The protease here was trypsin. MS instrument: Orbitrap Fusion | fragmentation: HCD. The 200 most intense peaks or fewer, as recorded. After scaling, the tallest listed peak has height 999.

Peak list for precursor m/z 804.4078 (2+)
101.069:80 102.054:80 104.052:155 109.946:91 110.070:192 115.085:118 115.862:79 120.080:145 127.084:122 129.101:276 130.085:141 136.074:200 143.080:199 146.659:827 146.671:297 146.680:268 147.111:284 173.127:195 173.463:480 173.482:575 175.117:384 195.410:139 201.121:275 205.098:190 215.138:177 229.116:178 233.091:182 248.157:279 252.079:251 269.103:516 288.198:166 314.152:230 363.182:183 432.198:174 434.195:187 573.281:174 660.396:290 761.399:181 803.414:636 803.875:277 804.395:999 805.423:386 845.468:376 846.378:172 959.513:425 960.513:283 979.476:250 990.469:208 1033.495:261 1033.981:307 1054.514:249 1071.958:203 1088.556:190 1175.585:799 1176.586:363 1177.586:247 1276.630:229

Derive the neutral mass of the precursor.
The value is 1606.801 Da, the product of (m/z − 1.00728) and 2.

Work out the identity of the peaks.
m/z 101.069: imm. Q
m/z 102.054: imm. E
m/z 104.052: imm. M
m/z 173.127: a2
m/z 175.117: y1
m/z 201.121: b2
m/z 288.198: y2
m/z 314.152: b3-H2O
m/z 660.396: y6
m/z 804.395: parent^2
m/z 845.468: y8
m/z 959.513: y9
m/z 960.513: y9 M+1
m/z 1088.556: y10
m/z 1175.585: y11
m/z 1176.586: y11 M+1
m/z 1177.586: y11 M+2
m/z 1276.630: y12

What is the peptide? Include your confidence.
VTMTSENGQGTLTIR
Posterior probability: 0.99

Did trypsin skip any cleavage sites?
No missed cleavages.

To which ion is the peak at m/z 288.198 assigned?
mz=288.198; ion=y2; description=the last 2 residues (IR), charge 1+

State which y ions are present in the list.
y1, y2, y6, y8, y9, y10, y11 and y12.